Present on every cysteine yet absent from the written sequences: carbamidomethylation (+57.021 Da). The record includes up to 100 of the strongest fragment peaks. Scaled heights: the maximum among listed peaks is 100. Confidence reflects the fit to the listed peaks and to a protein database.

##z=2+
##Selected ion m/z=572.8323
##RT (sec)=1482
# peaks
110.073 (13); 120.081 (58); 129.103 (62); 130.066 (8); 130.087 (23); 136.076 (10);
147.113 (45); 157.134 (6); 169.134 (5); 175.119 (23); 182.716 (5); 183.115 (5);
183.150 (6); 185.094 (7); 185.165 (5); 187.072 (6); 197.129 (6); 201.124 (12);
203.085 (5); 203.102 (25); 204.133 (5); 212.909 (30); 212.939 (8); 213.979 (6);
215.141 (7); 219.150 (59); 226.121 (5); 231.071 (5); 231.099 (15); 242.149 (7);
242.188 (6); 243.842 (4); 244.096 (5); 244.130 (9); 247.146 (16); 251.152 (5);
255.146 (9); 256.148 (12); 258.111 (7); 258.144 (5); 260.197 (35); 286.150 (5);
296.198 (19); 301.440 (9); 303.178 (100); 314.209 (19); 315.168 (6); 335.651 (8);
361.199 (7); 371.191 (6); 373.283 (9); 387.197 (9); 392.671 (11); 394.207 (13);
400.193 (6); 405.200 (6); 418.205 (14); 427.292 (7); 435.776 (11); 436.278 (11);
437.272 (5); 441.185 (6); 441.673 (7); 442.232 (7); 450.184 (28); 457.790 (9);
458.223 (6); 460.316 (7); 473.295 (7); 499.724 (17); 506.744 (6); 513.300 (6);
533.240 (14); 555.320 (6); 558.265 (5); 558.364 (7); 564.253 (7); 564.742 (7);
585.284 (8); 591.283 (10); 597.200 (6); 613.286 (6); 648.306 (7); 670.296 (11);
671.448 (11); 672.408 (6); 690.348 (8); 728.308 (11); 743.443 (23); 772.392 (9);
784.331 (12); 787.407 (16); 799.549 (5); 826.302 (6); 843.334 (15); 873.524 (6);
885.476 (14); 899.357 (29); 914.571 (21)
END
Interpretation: TEDKLNALIK
Certainty: high
Other candidates: none in contention
Precursor error: +0.1 ppm
Intensity explained: 24%
Cleavages seen: 7 of 9
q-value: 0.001
Source protein: Large ribosomal subunit protein P1 (rplp1, Q6P5K5)
Position in protein: 24-33
Species: Danio rerio
Residues the ladder does not order: T1-E2, N6-A7
Fragment ions: 129.103 = y1-18 | 130.087 = y1-17 | 147.113 = y1 | 203.102 = a2 | 231.099 = b2 | 242.188 = y2-18 | 260.197 = y2 | 373.283 = y3 | 427.292 = y4-17 | 457.790 = y8(2+) | 513.300 = y9-18(2+) | 558.364 = y5 | 671.448 = y6 | 772.392 = b7 | 799.549 = y7 | 885.476 = b8 | 914.571 = y8

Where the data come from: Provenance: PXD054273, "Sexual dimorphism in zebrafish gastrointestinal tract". The sample comes from Danio rerio. Experimental condition: material: gastrointestinal tract. The proteins had been digested by trypsin. Mass spectrometer Q Exactive HF, fragmentation HCD.